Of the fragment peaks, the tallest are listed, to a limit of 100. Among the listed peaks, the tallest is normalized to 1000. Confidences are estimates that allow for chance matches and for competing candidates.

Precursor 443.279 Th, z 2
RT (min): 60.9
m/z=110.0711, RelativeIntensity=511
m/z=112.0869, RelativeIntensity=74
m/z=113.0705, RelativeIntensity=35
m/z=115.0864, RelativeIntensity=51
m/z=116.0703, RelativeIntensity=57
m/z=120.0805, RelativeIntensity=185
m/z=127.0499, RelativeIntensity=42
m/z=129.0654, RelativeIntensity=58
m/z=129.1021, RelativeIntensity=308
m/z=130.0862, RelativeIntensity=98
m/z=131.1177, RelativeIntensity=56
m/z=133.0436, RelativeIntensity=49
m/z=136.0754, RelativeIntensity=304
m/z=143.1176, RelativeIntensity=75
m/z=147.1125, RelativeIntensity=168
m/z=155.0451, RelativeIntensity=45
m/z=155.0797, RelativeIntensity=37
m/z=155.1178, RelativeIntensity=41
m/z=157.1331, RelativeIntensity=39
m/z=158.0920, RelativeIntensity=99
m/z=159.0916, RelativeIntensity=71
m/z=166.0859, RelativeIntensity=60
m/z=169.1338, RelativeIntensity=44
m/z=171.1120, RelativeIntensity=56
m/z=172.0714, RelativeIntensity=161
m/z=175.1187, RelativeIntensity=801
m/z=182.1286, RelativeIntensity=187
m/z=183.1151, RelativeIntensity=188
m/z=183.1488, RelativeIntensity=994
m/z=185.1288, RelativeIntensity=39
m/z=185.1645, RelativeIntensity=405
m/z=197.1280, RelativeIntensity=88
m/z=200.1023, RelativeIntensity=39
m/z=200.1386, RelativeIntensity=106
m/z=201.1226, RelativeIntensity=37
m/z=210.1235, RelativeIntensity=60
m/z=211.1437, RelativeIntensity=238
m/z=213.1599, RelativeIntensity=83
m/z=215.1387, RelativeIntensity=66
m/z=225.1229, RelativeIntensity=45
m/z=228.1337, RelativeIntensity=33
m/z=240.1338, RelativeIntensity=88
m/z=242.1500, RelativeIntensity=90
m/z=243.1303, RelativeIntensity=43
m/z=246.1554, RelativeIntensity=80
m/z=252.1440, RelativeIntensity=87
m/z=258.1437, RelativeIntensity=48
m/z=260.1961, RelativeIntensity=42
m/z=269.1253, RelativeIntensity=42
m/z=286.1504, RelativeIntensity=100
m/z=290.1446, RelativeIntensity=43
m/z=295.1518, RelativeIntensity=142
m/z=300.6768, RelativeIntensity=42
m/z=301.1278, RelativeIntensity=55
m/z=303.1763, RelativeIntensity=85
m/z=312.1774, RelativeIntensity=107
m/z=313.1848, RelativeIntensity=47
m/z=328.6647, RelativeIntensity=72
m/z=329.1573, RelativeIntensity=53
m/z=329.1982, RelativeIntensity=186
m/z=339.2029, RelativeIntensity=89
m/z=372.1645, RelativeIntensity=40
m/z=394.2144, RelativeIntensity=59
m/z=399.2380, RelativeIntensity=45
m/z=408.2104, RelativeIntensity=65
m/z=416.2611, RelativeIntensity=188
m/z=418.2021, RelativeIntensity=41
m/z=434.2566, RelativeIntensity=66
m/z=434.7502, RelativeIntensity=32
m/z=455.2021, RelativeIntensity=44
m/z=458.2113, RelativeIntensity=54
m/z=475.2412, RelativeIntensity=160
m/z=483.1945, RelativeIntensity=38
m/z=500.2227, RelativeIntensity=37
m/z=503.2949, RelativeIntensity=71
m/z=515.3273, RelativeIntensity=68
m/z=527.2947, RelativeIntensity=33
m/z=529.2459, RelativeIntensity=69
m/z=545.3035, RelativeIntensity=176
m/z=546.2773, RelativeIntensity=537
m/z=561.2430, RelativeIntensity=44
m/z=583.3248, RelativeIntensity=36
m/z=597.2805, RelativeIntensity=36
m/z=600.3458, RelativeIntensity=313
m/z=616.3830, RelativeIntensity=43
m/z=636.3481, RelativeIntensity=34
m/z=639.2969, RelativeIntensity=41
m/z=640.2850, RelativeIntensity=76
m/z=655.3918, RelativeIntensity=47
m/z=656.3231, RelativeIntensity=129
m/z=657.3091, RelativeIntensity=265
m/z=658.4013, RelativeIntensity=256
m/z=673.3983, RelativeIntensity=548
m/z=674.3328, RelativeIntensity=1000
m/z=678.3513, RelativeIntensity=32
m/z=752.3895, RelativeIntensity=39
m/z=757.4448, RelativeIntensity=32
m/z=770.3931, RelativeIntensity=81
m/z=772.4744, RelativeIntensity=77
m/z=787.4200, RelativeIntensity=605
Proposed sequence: LVGTVIQR, 99%
Formula: C39H72N12O11
Intensity explained: 20%
Bond coverage: 7 of 7
Protein: Nucleoside diphosphate kinase, mitochondrial (Nme4, Q9WV84)
Residues: 52-59
Neutral mass: 884.543 Da
Identified fragments: 112.0869 -> immonium R-NH3, 158.0920 -> y1-NH3, 175.1187 -> y1, 185.1645 -> a2, 213.1599 -> b2, 286.1504 -> y2-NH3, 303.1763 -> y2, 399.2380 -> y3-NH3, 416.2611 -> y3, 515.3273 -> y4, 616.3830 -> y5, 655.3918 -> y6-H2O, 673.3983 -> y6, 772.4744 -> y7

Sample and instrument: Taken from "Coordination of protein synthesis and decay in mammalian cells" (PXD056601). The material is from Mus musculus. The digestion used trypsin. Fragment spectra were generated by HCD and measured on Orbitrap Exploris 480.